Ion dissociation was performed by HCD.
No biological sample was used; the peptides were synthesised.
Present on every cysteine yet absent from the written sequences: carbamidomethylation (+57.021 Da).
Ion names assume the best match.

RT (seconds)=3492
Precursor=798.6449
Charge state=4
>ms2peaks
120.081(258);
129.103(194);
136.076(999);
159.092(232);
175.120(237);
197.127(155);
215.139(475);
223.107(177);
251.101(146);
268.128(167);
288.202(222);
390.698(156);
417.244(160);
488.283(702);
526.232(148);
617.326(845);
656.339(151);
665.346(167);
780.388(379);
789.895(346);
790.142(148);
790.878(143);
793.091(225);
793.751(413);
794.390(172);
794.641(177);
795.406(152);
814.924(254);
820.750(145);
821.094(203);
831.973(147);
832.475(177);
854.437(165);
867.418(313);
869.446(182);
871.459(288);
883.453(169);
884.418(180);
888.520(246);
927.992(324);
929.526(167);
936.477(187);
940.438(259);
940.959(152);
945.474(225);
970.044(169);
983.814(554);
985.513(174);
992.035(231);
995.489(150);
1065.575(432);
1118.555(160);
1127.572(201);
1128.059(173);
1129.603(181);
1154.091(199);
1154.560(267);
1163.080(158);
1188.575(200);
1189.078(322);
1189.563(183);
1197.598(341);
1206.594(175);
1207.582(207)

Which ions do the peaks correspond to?
175.120 -> y1 +R; 288.202 -> y2 +I; 417.244 -> y3 +E; 488.283 -> y4 +A; 617.326 -> y5 +E; 780.388 -> y6 +Y; 390.698 -> y6^2; 867.418 -> y7 +S; 995.489 -> y9 +GA; 940.438 -> y17^2; 820.750 -> y22^3; 854.437 -> y23^3 +T; 883.453 -> y24^3 +S; 945.474 -> y25^3 +W; 983.814 -> y26^3 +D; 1127.572 -> b20^2; 1163.080 -> b21^2 +A; 1206.594 -> b22^2 +S; 526.232 -> b4-H2O; 1118.555 -> b20-H2O^2; 1154.091 -> b21-H2O^2; 1154.560 -> b21-NH3^2; 1197.598 -> b22-H2O^2; 215.139 -> a2; 794.390 -> parent-NH3^4; 223.107 -> internal-SY-CO; 251.101 -> internal-SY; 120.081 -> F immonium; 136.076 -> Y immonium; 159.092 -> W immonium; 794.641 -> parent-NH3^4 13C

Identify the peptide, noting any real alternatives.
ELDWSTPLKELISVHFGEDGASYEAEIR
Confidence: almost certain